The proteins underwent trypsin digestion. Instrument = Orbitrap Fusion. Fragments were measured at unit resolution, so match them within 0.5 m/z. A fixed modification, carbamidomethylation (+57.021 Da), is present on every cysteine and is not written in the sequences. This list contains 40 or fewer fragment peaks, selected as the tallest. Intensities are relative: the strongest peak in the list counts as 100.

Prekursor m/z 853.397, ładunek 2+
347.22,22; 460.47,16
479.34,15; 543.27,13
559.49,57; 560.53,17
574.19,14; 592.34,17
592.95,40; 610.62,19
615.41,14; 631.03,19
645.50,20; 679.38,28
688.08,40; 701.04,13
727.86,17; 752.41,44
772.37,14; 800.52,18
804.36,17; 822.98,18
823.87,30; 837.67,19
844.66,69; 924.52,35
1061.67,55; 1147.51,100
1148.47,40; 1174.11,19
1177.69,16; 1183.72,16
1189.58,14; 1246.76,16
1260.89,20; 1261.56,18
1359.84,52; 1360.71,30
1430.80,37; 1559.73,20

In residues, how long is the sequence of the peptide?
Its length is 15 residues.

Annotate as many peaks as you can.
347.22 y3+ | 460.47 y4+ | 559.49 y5+ | 560.53 y5+ isotope | 631.03 y11++ | 645.50 b6+ | 688.08 y12++ | 752.41 y13++ | 837.67 y7+ | 844.66 parent-H2O++ | 924.52 y8+ | 1061.67 y9+ | 1147.51 b10+ | 1148.47 b10+ isotope | 1189.58 y10+ | 1246.76 b11+ | 1260.89 y11+ | 1359.84 b12+ | 1360.71 b12+ isotope | 1430.80 b13+ | 1559.73 b14+

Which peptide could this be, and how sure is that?
AMENAQHSYDVIAEK
Confidence: secure, 99%
Other candidates: -

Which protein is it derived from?
Flavin-dependent thymidylate synthase (thyX, A0ABT5UPC4), residues 123 to 137.

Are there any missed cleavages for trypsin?
Missed cleavages: none.

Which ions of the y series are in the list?
y3, y4, y5, y7, y8, y9, y10, y11, y12 and y13.